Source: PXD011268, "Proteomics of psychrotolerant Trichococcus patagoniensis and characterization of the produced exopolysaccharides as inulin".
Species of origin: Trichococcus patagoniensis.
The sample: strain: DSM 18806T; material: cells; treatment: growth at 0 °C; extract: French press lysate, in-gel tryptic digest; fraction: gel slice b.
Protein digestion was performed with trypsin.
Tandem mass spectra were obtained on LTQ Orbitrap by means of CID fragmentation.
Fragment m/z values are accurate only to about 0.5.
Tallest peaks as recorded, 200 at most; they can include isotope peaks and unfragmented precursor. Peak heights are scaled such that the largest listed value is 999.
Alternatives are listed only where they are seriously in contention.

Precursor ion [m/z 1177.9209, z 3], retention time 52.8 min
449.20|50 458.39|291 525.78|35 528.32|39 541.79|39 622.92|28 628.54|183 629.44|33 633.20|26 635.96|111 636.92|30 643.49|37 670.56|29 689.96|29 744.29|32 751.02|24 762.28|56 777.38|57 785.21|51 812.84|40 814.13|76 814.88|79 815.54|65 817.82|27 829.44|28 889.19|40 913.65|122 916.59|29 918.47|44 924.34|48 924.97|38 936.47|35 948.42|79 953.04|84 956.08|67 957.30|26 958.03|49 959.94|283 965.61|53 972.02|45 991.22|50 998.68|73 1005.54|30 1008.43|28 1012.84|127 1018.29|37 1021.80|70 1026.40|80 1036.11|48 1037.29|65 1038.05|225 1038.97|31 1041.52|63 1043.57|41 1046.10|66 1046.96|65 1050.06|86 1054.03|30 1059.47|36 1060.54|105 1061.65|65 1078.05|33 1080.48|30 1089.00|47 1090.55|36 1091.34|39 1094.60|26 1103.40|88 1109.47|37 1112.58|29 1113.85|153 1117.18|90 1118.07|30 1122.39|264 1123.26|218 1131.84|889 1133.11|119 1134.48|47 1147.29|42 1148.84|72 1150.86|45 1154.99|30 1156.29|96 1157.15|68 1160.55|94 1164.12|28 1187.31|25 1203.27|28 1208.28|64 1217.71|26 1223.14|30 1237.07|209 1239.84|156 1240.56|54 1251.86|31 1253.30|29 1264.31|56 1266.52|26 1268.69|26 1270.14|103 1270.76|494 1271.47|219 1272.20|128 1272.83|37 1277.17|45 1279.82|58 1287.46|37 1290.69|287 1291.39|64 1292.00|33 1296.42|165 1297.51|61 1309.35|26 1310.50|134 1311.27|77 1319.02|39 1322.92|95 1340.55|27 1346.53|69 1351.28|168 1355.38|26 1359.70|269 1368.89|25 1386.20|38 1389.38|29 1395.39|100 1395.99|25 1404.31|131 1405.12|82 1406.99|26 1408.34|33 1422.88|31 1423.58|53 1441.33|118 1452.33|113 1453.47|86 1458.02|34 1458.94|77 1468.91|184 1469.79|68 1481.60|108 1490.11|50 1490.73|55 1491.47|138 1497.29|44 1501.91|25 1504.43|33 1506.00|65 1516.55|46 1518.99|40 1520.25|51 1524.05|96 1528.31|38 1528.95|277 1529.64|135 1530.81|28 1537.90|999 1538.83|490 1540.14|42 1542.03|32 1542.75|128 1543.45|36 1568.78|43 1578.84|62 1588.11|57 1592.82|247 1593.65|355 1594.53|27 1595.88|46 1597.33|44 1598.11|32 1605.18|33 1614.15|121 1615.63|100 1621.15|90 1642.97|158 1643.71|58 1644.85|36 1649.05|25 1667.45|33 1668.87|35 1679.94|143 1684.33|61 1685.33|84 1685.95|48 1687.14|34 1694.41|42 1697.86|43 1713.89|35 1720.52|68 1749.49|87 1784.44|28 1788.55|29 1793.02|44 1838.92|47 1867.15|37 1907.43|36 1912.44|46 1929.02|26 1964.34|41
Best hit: M[Oxidation]TVTFEDLTSEGMGVAKVEGYPLFVADGLPGER
Certainty: 99%
Formula: C156H243N37O52S2 | Error: +13.0 ppm | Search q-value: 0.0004 | Protein's organism: Trichococcus patagoniensis | Residues whose order the peaks leave open: M1-V3, D7-T9, S10-G12, G14-V15, K17-G20, Y21-L23, A26-D27, P30-R33
Peak annotations:
mz,ion
458.39,y4
628.54,y6
629.44,y6 isotope
635.96,y12^2+ or b11^2+
913.65,y9
959.94,y18^2+
1012.84,b19-18^2+
1038.05,y20^2+
1050.06,b20^2+
1060.54,y10
1061.65,y10 isotope
1103.40,y21^2+
1131.84,y22^2+ or b21^2+
1237.07,b23^2+
1239.84,y24^2+
1270.76,y12 or b11
1310.50,b24^2+
1359.70,b25^2+
1395.39,b26^2+ or y27-18^2+
1404.31,y27^2+
1468.91,y28^2+
1481.60,b28^2+
1528.95,b29-18^2+
1537.90,b29^2+
1542.75,y29^2+
1592.82,y30^2+
1685.95,b16
1687.14,b16 isotope